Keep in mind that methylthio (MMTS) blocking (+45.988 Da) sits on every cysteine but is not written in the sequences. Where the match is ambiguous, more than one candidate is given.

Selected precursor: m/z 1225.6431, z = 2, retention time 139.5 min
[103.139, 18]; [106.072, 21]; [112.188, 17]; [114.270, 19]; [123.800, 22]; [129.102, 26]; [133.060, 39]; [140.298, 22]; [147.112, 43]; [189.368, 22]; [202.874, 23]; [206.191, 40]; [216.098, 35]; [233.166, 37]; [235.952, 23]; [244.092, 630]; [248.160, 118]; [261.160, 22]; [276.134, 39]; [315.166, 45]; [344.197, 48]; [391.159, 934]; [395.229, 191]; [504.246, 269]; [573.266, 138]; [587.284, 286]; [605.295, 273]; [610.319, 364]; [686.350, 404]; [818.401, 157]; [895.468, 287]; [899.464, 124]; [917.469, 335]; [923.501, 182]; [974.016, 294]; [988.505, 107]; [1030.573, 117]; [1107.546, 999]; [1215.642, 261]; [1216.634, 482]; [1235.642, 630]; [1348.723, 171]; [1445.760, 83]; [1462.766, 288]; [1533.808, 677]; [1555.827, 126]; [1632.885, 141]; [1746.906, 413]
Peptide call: DQFITVNVANIKPDWVSQFTK
Estimated confidence: 99%
PTMs: none
Error: +3.1 ppm
Matched intensity: 95%
Bonds covered: 16 of 20
Precursor neutral mass: 2449.272 Da
Residues the ladder does not order: D1-Q2, P13-D14, W15-V16, S17-Q18
What each peak is: 129.102 y1-H2O | 147.112 y1 | 216.098 a2 | 233.166 internal FI-CO | 244.092 b2 | 248.160 y2 | 261.160 internal FI | 276.134 internal QF | 315.166 internal TVN | 391.159 b3 | 395.229 y3 | 504.246 b4 | 587.284 b5-H2O | 605.295 b5 | 610.319 y5 | 686.350 b6-H2O | 818.401 b7 | 895.468 y7 | 899.464 b8-H2O | 917.469 b8 | 923.501 y16²⁺ | 974.016 y17²⁺ | 988.505 b9 | 1030.573 y18²⁺ | 1107.546 y9 | 1215.642 b11 | 1216.634 prec-H2O²⁺ | 1235.642 y10 | 1348.723 y11 | 1445.760 y12-NH3 | 1462.766 y12 | 1533.808 y13 | 1555.827 b14 | 1632.885 y14 | 1746.906 y15

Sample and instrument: Taxon: Heligmosomoides polygyrus bakeri. Conditions of this sample: material: excretory-secretory products; time: L4 stage (6 days post infection). Proteolytic enzyme: trypsin. Tandem mass spectra were obtained on LTQ Orbitrap Elite.